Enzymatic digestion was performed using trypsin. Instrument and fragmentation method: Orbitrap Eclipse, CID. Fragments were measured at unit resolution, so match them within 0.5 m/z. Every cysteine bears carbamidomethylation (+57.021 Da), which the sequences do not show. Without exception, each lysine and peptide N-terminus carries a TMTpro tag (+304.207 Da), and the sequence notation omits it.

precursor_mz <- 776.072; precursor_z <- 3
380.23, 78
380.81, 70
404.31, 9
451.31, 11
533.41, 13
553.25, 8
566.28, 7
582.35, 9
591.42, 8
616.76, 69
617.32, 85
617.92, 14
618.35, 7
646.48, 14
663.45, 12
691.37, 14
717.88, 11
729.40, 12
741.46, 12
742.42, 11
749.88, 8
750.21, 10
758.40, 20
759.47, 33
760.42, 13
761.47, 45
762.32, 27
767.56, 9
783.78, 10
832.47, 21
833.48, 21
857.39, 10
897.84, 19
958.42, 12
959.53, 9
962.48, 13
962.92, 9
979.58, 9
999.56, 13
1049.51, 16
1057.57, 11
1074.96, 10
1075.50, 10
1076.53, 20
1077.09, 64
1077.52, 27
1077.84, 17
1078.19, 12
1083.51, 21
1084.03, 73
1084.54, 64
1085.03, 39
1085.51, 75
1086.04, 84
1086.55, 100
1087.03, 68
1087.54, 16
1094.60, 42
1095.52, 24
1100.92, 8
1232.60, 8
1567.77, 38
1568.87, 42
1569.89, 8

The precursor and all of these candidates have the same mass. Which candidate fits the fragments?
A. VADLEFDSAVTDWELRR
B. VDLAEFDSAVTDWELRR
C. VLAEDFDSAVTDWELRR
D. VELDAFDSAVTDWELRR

Choose D, VELDAFDSAVTDWELRR. Ion types: b and y; matched: 11 for A, 11 for B, 12 for C and 16 for D.

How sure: 99%
Peak labels:
380.23 → y5²⁺
404.31 → b1
533.41 → b2
582.35 → b8-H2O²⁺
591.42 → b8²⁺
617.32 → y10²⁺
646.48 → b3
717.88 → b11-H2O²⁺
741.46 → y5-H2O
759.47 → y5
760.42 → y5 iso1
761.47 → b4
762.32 → b4 iso1
832.47 → b5
857.39 → y6-NH3
897.84 → y15²⁺
958.42 → y7-NH3
959.53 → y7-NH3 iso1
979.58 → b6
1057.57 → y8-NH3
1076.53 → b16²⁺ or b7-H2O
1094.60 → b7
1095.52 → b7 iso1
1232.60 → y10
1567.77 → b12
1568.87 → b12 iso1